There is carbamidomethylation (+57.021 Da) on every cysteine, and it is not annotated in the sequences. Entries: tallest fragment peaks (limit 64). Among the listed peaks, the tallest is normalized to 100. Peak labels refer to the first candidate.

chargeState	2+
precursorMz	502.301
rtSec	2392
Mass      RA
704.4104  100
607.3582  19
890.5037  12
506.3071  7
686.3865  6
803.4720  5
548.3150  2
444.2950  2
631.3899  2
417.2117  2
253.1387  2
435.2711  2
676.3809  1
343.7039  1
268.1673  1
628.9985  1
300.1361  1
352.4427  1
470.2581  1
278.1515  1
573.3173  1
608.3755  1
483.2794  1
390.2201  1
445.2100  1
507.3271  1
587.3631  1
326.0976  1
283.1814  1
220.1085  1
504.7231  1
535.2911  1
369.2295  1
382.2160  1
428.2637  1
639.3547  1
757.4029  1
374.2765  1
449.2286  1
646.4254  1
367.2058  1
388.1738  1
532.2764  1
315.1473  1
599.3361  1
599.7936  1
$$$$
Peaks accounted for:
- y6-H2O²⁺, 343.7039
- int. PTAF, 417.2117
- y3, 435.2711
- y4, 506.3071
- y5, 607.3582
- y6-H2O, 686.3865
- y6, 704.4104
- y7, 803.4720
- y8, 890.5037
Best candidate: LSVPTAFLR
ID confidence: 99%
Mods: none; Explained intensity: 77%; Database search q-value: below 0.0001; Protein's organism: Brucella abortus; Measured neutral mass: 1002.587 Da; Order not fixed by the main ion series: F7-R9

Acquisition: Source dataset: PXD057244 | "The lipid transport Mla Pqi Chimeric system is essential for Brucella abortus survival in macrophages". Biological source: Brucella abortus. Recorded for this sample: material: cell lysate; extract: Strep-tag affinity pull-down of MpcA (MagStrep XT beads). The enzyme used for digestion was trypsin. Measurements were performed with timsTOF Pro as the instrument.